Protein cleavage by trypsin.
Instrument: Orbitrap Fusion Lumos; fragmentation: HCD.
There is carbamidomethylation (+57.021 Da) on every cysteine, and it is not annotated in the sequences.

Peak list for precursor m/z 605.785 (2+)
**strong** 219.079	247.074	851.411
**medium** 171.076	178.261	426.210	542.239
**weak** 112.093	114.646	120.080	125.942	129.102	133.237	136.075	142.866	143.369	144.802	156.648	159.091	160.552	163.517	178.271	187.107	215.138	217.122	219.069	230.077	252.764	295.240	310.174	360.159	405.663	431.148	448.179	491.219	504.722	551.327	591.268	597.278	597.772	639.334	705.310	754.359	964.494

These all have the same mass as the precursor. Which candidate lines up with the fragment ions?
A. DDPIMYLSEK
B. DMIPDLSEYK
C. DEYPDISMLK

B fits best. b and y ions matched in the spectrum: 1 for A, 8 for B and 0 for C.

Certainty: 0.99
Ions assigned: 851.411 y7, 219.079 a2, 247.074 b2, 426.210 y7 2+, 639.334 y5, 964.494 y8, 754.359 y6, 705.310 internal-PDLSEY, 136.075 imm. Y, 597.278 precursor-NH3 2+, 129.102 y1-H2O, 310.174 y2, 360.159 b3